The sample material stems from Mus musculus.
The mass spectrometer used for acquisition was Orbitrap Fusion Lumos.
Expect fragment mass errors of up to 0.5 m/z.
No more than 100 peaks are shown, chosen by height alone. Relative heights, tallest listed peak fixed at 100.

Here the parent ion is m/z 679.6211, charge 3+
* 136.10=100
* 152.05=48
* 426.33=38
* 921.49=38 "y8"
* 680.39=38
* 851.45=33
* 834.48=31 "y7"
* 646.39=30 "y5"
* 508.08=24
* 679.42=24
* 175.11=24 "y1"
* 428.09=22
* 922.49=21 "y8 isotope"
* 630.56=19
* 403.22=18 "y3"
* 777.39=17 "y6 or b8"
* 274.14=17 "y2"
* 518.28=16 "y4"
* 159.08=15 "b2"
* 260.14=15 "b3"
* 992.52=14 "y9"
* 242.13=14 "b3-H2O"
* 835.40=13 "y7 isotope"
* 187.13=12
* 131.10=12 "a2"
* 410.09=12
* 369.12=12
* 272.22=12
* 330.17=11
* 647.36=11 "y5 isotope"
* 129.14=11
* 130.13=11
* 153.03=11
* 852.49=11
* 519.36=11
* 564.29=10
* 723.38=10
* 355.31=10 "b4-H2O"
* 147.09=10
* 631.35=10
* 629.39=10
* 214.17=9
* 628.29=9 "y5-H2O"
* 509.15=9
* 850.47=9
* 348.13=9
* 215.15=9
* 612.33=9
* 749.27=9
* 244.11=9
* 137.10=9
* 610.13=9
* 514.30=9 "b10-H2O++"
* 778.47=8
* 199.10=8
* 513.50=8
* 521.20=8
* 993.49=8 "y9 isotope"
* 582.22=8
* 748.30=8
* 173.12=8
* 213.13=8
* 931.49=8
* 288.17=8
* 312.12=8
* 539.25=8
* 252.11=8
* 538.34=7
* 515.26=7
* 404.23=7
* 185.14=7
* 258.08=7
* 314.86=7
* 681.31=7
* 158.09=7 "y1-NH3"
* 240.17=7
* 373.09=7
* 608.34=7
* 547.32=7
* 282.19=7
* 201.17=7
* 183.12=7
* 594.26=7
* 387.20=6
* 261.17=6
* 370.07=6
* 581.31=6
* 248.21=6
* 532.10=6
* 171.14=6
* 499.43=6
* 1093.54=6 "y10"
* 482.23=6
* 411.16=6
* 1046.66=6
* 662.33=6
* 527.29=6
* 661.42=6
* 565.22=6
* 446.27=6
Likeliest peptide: SATLSSTES(+79.97)TASGMQDEVR - 0.25; alternatively SATLS(+79.97)STESTASGMQDEVR - 0.25; alternatively SATLSSTEST(+79.97)ASGMQDEVR - 0.20; alternatively SATLSS(+79.97)TESTASGMQDEVR - 0.15
Too few site-determining ions to place the modification firmly.
From protein: A-kinase anchor protein 12 (Akap12, Q9WTQ5)
Location: 626-644
Measured neutral mass: 2035.841 Da